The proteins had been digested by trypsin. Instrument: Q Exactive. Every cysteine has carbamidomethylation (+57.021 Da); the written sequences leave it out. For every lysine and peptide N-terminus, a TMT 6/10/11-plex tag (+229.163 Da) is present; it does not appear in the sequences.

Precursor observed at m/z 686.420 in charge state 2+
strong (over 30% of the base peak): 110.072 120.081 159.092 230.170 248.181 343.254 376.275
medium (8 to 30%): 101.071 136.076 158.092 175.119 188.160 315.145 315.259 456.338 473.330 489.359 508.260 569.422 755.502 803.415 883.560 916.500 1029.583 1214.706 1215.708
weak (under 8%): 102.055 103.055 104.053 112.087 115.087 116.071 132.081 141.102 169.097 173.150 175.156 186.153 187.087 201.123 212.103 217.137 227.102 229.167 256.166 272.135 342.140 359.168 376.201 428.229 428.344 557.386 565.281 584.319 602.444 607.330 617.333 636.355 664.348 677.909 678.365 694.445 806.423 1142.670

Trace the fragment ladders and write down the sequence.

Converting the precursor at m/z 686.420 (2+) to neutral mass gives 1370.825 Da.

y ladder as read from the C-terminus, with water plus a proton (19.018) as the base:
y1 175.119: +156.101 = R
y ion 617.333: +442.214 = residues left unassigned
y ion 803.415: +186.082 = W
y ion 916.500: +113.085 = L/I
y ion 1029.583: +113.083 = L/I
Final y -> MH+: 342.25 = L/I with the terminal +229.16

We read the b series from the N-terminus, starting from a proton (1.007):
b1 343.254: +342.247 = L/I with the terminal +229.16
b2 456.338: +113.084 = L/I
b3 569.422: +113.084 = L/I
b4 755.502: +186.080 = W
b5 883.560: +128.058 = Q

From b 883.560, y 175.119 and the neutral mass: 314.16 = residues left unassigned

These singly charged ions give only part of the sequence: LLLWQ{314.16}R. Read L as L or I.

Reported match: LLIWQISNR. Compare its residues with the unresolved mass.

314.16 Da is ISN, whose residues add up to 314.159.
Its calculated mass is 1370.824 Da, and the precursor gives 1370.825.

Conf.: very high
Interpreted peaks:
175.12: y1 +R
617.33: y5
803.42: y6 +W
916.50: y7 +I
1029.58: y8 +L
343.25: b1 +L
456.34: b2 +L
569.42: b3 +I
755.50: b4 +W
883.56: b5 +Q
158.09: y1-NH3
272.14: y2-NH3
359.17: y3-NH3
315.26: a1
428.34: a2
677.91: precursor-NH3²⁺
428.23: internal IWQ
101.07: Imm-Q
112.09: Imm-R-NH3
159.09: Imm-W
230.17: cleaved tag